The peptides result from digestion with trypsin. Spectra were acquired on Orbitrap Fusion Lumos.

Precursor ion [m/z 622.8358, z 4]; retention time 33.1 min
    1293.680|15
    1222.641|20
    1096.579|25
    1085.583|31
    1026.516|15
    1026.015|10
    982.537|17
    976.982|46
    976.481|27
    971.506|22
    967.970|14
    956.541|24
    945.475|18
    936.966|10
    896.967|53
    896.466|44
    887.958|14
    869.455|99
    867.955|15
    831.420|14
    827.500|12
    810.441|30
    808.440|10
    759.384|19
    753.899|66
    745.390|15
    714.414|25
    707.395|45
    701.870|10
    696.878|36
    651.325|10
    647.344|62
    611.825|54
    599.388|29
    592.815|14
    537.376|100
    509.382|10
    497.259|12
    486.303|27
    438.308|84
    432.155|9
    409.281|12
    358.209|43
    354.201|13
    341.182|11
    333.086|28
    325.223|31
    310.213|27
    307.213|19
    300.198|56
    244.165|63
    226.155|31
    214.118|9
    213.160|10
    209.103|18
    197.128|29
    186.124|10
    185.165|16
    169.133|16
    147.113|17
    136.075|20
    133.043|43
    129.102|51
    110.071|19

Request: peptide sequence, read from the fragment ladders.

The precursor sits at m/z 622.8358 with charge 4+, so the neutral mass is 2487.314 Da.

We read the y series from the C-terminus, starting from water plus a proton (19.018):
y1 147.113: +128.095 = K
y2 244.165: +97.052 = P
y3 358.209: +114.044 = N
y4 486.303: +128.094 = K
y5 599.388: +113.085 = L/I
y6 714.414: +115.026 = D
y7 827.500: +113.086 = L/I
y8 956.541: +129.041 = E
y9 1085.583: +129.042 = E
y10 1222.641: +137.058 = H
y11 1293.680: +71.039 = A
How far from the last y ion to MH+? 1194.64 = a gap, not read here

b series read N-terminus first; origin at a proton (1.007):
b2 226.155: +225.148 = possibly K + P (order not shown)
b3 325.223: +99.068 = V
b4 438.308: +113.085 = L/I
b5 537.376: +99.068 = V
b? 869.455: +332.079 = a gap, not read here
b? 982.537: +113.082 = L/I
b? 1096.579: +114.042 = N

Between the cleavages of b 1096.579 and y 1293.680, by the precursor mass: 99.07 = V

Result: {225.148}VLV{332.079}LNVAHEELDLKNPK, incomplete where a mass is shown. Each L may be isoleucine.

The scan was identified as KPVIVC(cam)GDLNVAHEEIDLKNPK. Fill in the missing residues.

KP weighs 225.148, for the gap of 225.148.
C(cam)GD weighs 332.079, for the gap of 332.079.
Total: 2487.316 Da calculated, 2487.314 Da from the precursor.

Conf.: confident, 99%
Fragment ions: 537.38 (b5+) | 869.46 (b8+) | 438.31 (b4+) | 753.90 (y13++) | 244.17 (y2+) | 647.34 (y11++) | 300.20 (y5++) | 611.83 (y10++) | 896.97 (y16++ M+1) | 129.10 (y1-H2O+) | 976.98 (y17++ M+1) | 896.47 (y16++) | 358.21 (y3+) | 133.04 (imm. C(cam)) | 696.88 (y12++) | 325.22 (b3+) | 226.16 (b2+) | 1085.58 (y9+) | 810.44 (y14++) | 599.39 (y5+) | 197.13 (internal PV) | 333.09 (internal C(cam)GD) | 486.30 (y4+) | 976.48 (y17++) | 310.21 (internal PVI) | 714.41 (y6+) | 1096.58 (b10+) | 956.54 (y8+) | 1222.64 (y10+) | 307.21 (b3-H2O+) | 110.07 (imm. H) | 945.48 (b17++) | 209.10 (internal AH) | 982.54 (b9+) | 147.11 (y1+) | 169.13 (internal PV-CO) | 185.17 (internal VI-CO) | 867.96 (y15++) | 1026.52 (y18++ M+1) | 1293.68 (y11+) | 745.39 (y13-NH3++) | 967.97 (y17-NH3++) | 887.96 (b16++) | 831.42 (b15++) | 827.50 (y7+) | 409.28 (internal PVIV) | 341.18 (y3-NH3+) | 1026.02 (y18++) | 213.16 (internal VI) | 186.12 (internal NV-CO) | 509.38 (a5+) | 651.33 (y17+++) | 936.97 (b17-NH3++) | 432.16 (internal VC(cam)GD) | 214.12 (internal NV)